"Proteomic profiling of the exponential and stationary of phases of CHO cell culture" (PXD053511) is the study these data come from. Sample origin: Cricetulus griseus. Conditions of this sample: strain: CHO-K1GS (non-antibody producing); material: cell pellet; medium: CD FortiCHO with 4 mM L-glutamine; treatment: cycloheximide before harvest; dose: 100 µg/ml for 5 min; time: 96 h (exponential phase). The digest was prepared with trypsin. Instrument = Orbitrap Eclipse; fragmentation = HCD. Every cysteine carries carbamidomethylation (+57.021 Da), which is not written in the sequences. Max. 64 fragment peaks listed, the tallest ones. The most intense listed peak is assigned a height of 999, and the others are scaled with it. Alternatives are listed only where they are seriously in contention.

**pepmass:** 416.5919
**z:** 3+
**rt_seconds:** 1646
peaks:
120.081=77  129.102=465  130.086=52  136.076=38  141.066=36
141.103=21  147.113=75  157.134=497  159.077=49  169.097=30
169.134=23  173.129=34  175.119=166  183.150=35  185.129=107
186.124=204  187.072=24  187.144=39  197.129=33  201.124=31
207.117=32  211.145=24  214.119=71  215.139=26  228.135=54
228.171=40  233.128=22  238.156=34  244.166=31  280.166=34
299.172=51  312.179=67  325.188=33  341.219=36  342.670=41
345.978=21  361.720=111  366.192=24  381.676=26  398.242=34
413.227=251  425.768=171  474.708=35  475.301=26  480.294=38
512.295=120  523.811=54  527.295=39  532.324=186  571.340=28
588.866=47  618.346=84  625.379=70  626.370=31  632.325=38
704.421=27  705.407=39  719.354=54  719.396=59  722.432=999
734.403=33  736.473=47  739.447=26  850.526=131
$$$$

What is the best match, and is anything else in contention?
ALNVKPLVTHR (firm, 99%)

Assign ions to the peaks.
722.432: y6, 157.134: a2, 413.227: y3, 186.124: int NV-CO, 532.324: y9++, 425.768: y7++, 175.119: y1, 850.526: y7, 512.295: y4, 361.720: y6++, 185.129: b2, 214.119: int NV, 625.379: y5, 312.179: y2, 228.135: int LN, 523.811: y9-NH3++, 299.172: b3, 588.866: y10++, 736.473: b7, 228.171: int VK, 705.407: y6-NH3, 183.150: int PL-CO, 398.242: b4, 173.129: int VT-CO, 207.117: y3++, 201.124: int VT, 704.421: y6-H2O, 475.301: y8++, 211.145: int PL

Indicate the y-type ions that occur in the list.
y1, y2, y3, y4, y5, y6, y7, y8, y9 and y10.

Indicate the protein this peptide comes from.
Sorbitol dehydrogenase (Sord, G3H0S4), residues 315 to 325.

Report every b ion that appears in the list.
b2, b3, b4 and b7.